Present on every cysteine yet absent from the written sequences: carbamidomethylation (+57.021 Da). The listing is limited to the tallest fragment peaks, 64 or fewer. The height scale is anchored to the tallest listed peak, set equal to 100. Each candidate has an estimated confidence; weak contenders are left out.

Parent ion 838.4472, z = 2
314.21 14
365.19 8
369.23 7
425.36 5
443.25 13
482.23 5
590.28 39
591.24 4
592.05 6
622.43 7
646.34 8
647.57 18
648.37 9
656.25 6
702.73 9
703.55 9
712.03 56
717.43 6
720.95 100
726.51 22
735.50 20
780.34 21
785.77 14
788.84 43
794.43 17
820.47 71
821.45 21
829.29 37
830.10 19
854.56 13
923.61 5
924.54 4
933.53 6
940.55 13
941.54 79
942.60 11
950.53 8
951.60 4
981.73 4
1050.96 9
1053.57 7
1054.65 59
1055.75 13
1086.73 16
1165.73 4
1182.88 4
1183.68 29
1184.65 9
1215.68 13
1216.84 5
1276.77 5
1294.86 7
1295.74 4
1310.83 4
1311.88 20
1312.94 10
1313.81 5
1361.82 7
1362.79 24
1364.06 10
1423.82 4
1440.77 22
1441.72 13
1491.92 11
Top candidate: VK(+8.01)EQELSQK(+8.01)FEER(+10.01)
Reliability: confident, 99%
Alternatives: none
Modifications: a heavy SILAC label on K2, a heavy SILAC label on K9 and a heavy SILAC label on R13
Calculated monoisotopic mass: 1674.8787 Da
Mass error: +0.7 ppm
Intensity explained: 71%
Bond coverage: 12 of 12
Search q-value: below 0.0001
Protein match: Uncharacterized protein (NWMN_1631, A0A0H3KH29)
Residues: 59-71
Protein's organism: Staphylococcus aureus
Stretches of unproven order: none
Assigned peaks:
y2: 314.21
b3: 365.19
y3-18: 425.36
y3: 443.25
y4: 590.28
y4 isotope: 591.24
b5: 622.43
y10-18(2+): 647.57
y11-18(2+): 712.03
b6-18: 717.43
y11(2+): 720.95
y5: 726.51
b6: 735.50
y12(2+): 788.84
parent-18(2+): 829.29
y6: 854.56
y7-18: 923.61
b8-17: 933.53
y7: 941.54
y7 isotope: 942.60
b8: 950.53
b8 isotope: 951.60
y8: 1054.65
y8 isotope: 1055.75
b9: 1086.73
y9-18: 1165.73
y9: 1183.68
y9 isotope: 1184.65
b10-18: 1215.68
y10: 1311.88
y10 isotope: 1312.94
b11: 1362.79
y11-17: 1423.82
y11: 1440.77
y11 isotope: 1441.72
b12: 1491.92

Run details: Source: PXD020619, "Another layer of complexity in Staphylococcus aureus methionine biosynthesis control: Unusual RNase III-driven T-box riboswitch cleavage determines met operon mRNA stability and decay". Material from Staphylococcus aureus subsp. aureus str. Newman was analysed. Recorded for this sample: strain: Newman; material: cells; medium: chemically defined medium without methionine; treatment: methionine addition after methionine deprivation; dose: 10 mM methionine. Digest: trypsin. The fragment scans are low resolution (about ±0.5 m/z).